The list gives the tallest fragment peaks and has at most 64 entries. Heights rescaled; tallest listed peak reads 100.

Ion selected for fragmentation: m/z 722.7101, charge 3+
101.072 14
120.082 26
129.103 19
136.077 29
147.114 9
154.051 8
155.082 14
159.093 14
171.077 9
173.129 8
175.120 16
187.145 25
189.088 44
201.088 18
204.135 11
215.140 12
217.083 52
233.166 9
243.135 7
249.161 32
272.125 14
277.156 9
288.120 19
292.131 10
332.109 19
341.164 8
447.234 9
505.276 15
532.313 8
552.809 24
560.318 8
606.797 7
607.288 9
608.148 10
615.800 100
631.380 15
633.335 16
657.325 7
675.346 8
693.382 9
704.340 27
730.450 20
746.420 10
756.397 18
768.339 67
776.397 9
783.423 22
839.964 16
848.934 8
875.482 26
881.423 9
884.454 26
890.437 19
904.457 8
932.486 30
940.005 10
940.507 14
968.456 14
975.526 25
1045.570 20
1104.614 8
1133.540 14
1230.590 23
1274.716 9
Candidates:
* SEAEALYQTKLGELQTTAGR - 99%
Chemical formula: C92H152N26O34
Theoretical neutral mass: 2165.0964 Da
Precursor mass error: +5.6 ppm
Matched intensity: 35%
Cleavages seen: 12 of 19
Species: Homo sapiens
What each peak is:
217.083: b2
189.088: a2
932.486: y9
136.077: Y immonium
875.482: y16^2
975.526: y18^2
783.423: y14^2
1045.570: y10
288.120: b3
175.120: y1
839.964: y15^2
633.335: y6
505.276: y5
940.507: y17^2 M+1
101.072: Q immonium
272.125: internal-AEA
746.420: y7
940.005: y17^2
1274.716: y12
693.382: y13-17^2

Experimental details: Sample from Homo sapiens. Sample conditions: material: saliva; clinical group: healthy; fraction: 4. Enzyme: trypsin. Acquired with HCD fragmentation.